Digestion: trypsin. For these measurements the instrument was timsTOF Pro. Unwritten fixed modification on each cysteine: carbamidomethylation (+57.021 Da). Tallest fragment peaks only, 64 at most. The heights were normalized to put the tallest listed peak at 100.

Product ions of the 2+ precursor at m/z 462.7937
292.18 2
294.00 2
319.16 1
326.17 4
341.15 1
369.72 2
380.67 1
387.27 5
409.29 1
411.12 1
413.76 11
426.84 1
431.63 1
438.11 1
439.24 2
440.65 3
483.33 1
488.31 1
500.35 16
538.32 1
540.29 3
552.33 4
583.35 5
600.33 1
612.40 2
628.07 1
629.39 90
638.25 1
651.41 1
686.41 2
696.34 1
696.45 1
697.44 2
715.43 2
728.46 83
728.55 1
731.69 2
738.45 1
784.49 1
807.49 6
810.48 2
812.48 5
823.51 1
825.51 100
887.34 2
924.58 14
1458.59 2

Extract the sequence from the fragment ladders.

Neutral precursor mass: 923.573 Da, from m/z 462.7937 at charge 2+.

y series, read from the C-terminus, beginning at water plus a proton (19.018):
y(n) 387.27: +368.25 = an open gap
y(n) 500.35: +113.08 = L/I
y(n) 629.39: +129.04 = E
y(n) 728.46: +99.07 = V
y(n) 825.51: +97.05 = P
From the end of the y ladder to the whole peptide (MH+): 99.07 = V

Beginning at a proton (1.007), read the b ions from the N-terminus:
b(n) 538.32: +537.31 = an open gap
b(n) 651.41: +113.09 = L/I
Difference between MH+ less water and the last b ion: 255.16 = possibly R + V (order not shown)

Together the steps give VPVELL[255.16 Da], with each open stretch written as its mass. I and L are not distinguished.

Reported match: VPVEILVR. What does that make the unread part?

255.16 = VR (calculated 255.170)
Its calculated mass is 923.580 Da, and the precursor gives 923.573.

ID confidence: confident
What each peak is:
- PVE internal, 326.17
- y3, 387.27
- y4-NH3, 483.33
- y4, 500.35
- b5, 538.32
- y5, 629.39
- b6, 651.41
- y6, 728.46
- y7-H2O, 807.49
- y7, 825.51
- p, 924.58